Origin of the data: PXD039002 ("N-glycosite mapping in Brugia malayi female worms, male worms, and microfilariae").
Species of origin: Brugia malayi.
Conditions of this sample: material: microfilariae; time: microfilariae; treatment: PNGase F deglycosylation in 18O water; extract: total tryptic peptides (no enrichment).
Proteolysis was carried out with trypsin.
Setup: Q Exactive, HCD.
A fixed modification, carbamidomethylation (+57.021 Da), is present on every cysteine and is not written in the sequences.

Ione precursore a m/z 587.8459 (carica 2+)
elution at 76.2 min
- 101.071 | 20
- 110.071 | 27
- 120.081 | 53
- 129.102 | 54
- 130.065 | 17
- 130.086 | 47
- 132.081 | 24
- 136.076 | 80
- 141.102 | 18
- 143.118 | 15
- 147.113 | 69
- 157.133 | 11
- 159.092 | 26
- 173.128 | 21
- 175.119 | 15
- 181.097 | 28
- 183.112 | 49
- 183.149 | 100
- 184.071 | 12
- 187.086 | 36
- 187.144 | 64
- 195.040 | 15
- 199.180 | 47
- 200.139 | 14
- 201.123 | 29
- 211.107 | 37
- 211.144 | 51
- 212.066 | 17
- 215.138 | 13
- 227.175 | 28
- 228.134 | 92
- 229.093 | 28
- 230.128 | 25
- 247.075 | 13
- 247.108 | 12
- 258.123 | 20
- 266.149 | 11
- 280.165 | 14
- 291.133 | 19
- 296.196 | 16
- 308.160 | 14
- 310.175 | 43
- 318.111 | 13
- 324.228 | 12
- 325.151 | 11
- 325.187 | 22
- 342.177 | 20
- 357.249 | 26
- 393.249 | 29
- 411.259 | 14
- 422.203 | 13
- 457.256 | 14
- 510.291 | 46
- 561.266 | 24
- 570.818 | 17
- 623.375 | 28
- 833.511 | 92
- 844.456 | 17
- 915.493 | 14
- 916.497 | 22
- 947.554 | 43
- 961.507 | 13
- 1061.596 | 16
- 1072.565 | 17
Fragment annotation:
y_1: 147.113
y_2: 310.175
y_4: 510.291
y_5: 623.375
y_7: 833.511
y_8: 947.554
y_9: 1061.596
b_2: 228.134
b_3: 342.177
y_1-H2O: 129.102
y_1-NH3: 130.086
b_2-NH3: 211.107
b_3-NH3: 325.151
b_4-NH3: 422.203
a_2: 200.139
internal PII: 324.228
internal NPI: 325.187
internal PIIS: 411.259
imm Y: 136.076
Top hit: INNPIISLYK (firm, 99%)
Precursor error: +1.3 ppm; Intensity explained: 40%; Backbone bonds with an ion: 7 of 9; Residues the ladder does not order: P4-I5, S7-L8